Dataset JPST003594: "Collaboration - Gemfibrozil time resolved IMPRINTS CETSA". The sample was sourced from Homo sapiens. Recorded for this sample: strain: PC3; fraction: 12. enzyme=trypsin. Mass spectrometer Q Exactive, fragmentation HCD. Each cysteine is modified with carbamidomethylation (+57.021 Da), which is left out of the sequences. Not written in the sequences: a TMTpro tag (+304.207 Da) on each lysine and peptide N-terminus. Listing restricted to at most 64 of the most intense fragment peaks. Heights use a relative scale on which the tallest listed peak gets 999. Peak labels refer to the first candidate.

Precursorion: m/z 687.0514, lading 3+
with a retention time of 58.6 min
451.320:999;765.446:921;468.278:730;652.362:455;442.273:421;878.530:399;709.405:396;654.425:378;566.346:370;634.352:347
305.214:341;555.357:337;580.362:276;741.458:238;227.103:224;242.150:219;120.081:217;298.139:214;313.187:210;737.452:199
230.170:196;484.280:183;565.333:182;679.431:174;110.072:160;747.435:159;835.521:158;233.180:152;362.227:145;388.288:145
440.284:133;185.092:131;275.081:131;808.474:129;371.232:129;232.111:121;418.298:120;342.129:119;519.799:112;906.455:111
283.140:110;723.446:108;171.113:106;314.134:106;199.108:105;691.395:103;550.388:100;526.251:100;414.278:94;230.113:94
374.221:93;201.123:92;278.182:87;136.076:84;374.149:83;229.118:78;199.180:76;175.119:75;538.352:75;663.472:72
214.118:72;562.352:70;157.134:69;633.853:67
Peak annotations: 136.076 = Y immonium | 185.092 = int. PS | 201.123 = int. SI | 214.118 = int. VN | 229.118 = int. VE | 275.081 = int. NC | 305.214 = tag ion | 374.149 = int. VNC | 440.284 = a1 | 451.320 = y1 | 468.278 = b1 | 562.352 = y2-H2O | 565.333 = b2 | 580.362 = y2 | 634.352 = b3-H2O | 652.362 = b3 | 691.395 = y3-H2O | 709.405 = y3 | 737.452 = a4 | 747.435 = b4-H2O | 765.446 = b4 | 808.474 = y4 | 878.530 = b5
Hits:
  YPSIIVNCVEEK: firm, 99%
Protein: 5'-3' exoribonuclease 2 (XRN2, Q9H0D6) | Protein positions: 14-25 | Organism: Homo sapiens | Measured neutral mass: 2058.132 Da